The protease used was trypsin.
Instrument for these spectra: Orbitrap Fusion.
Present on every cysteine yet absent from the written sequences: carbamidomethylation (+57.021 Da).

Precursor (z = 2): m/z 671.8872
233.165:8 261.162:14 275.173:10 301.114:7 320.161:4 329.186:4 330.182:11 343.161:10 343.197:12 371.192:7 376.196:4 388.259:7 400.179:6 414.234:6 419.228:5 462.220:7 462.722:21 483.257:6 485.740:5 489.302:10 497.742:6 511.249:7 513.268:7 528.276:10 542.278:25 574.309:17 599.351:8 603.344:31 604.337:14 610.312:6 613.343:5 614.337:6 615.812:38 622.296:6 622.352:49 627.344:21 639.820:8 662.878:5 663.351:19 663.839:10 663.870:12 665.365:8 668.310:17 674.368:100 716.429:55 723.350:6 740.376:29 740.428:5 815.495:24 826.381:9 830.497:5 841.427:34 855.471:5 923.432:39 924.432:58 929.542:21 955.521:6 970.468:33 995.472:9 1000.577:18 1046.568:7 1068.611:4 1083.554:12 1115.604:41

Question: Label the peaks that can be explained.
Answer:
275.17 → y3 +AGK
388.26 → y4 +I
489.30 → y5 +T
603.34 → y6 +N
716.43 → y7 +I
815.50 → y8 +V
929.54 → y9 +N
1000.58 → y10 +A
1115.60 → y11 +D
622.35 → y12²⁺ +K
343.20 → b3 +VKD
414.23 → b4 +A
528.28 → b5 +N
627.34 → b6 +V
740.43 → b7 +I
955.52 → b9 +NT
1068.61 → b10 +I
613.34 → y12-H2O²⁺
511.25 → b5-NH3
610.31 → b6-NH3
419.23 → b8-NH3²⁺
599.35 → a6
662.88 → p-H2O²⁺
301.11 → internal DAN
400.18 → internal DANV

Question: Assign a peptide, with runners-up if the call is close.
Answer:
  VKDANVINTIAGK, 0.99

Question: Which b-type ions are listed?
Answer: b3, b4, b5, b6, b7, b9 and b10.